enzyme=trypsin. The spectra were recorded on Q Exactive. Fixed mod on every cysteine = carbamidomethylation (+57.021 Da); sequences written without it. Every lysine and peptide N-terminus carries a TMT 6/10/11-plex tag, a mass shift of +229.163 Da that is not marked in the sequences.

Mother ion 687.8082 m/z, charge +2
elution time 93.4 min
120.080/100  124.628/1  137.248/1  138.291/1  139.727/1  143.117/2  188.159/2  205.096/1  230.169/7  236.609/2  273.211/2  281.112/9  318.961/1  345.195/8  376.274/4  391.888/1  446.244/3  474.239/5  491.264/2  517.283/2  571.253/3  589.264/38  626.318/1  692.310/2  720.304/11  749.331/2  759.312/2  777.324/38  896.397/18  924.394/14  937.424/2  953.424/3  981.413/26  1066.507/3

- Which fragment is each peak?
  120.08 → immonium F
205.10 → internal GF
230.17 → intact tag
281.11 → y2
345.20 → b1
446.24 → a2
474.24 → b2
571.25 → b3-H2O
589.26 → b3
692.31 → a4
720.30 → b4
749.33 → a5
759.31 → b5-H2O
777.32 → b5
896.40 → a6
924.39 → b6
953.42 → a7
981.41 → b7

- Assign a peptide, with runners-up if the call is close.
  DEDMGFGLFD
Posterior probability: 0.99

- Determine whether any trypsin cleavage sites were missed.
  It has none.

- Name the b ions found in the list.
  b1, b2, b3, b4, b5, b6 and b7.